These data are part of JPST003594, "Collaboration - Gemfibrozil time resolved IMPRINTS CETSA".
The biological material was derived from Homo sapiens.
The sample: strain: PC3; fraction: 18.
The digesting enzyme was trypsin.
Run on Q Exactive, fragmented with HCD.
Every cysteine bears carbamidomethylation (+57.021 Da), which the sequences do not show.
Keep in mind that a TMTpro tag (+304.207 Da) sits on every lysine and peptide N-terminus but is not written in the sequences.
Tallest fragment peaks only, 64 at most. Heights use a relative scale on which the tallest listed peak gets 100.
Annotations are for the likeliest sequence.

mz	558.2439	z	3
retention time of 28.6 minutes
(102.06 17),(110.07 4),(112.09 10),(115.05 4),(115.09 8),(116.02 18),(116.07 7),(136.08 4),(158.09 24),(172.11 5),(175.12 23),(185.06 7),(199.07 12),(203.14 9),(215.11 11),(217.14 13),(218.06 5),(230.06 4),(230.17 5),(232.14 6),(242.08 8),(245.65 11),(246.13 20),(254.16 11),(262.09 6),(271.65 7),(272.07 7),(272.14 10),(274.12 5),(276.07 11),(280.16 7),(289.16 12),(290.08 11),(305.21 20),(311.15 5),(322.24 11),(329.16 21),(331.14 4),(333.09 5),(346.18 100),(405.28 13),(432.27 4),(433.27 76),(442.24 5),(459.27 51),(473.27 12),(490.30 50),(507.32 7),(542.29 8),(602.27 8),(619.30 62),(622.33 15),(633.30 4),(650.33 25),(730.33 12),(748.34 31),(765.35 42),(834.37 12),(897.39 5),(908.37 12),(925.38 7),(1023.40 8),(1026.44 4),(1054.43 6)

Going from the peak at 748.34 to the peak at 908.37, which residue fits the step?
A residue mass of 160.03, that of cysteine (C) with carbamidomethylation, matches the observed gap of 160.03.

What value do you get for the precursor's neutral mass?
It comes to 1671.710 Da, via (m/z − 1.00728) × 3.

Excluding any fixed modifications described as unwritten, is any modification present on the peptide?
No modification to report.

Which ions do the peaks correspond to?
m/z 175.12: y1 +R
m/z 232.14: y2 +G
m/z 289.16: y3 +G
m/z 346.18: y4 +G
m/z 459.27: y5 +L
m/z 619.30: y6 +C
m/z 748.34: y7 +E
m/z 908.37: y8 +C
m/z 1023.40: y9 +D
m/z 433.27: b1 +Q
m/z 490.30: b2 +G
m/z 650.33: b3 +C
m/z 765.35: b4 +D
m/z 925.38: b5 +C
m/z 1054.43: b6 +E
m/z 158.09: y1-NH3
m/z 215.11: y2-NH3
m/z 272.14: y3-NH3
m/z 329.16: y4-NH3
m/z 442.24: y5-NH3
m/z 602.27: y6-NH3
m/z 730.33: y7-H2O
m/z 473.27: b2-NH3
m/z 633.30: b3-NH3
m/z 405.28: a1
m/z 622.33: a3
m/z 897.39: a5
m/z 1026.44: a6
m/z 115.05: int GG
m/z 218.06: int GC
m/z 246.13: int CL-CO
m/z 262.09: int CE-CO
m/z 272.07: int CE-H2O
m/z 274.12: int CL
m/z 276.07: int CD
m/z 290.08: int CE
m/z 331.14: int CLG
m/z 333.09: int GCD
m/z 102.06: imm E
m/z 112.09: imm R-NH3
m/z 305.21: cleaved tag

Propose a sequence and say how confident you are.
#1 QGCDCECLGGGR [confident, 99%]

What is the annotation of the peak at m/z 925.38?
The ion observed at m/z 925.38 is b5. It represents the first 5 residues (QGCDC), charge 1+.

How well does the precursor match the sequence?
theoretical_mz=558.2435; error=+0.6 ppm.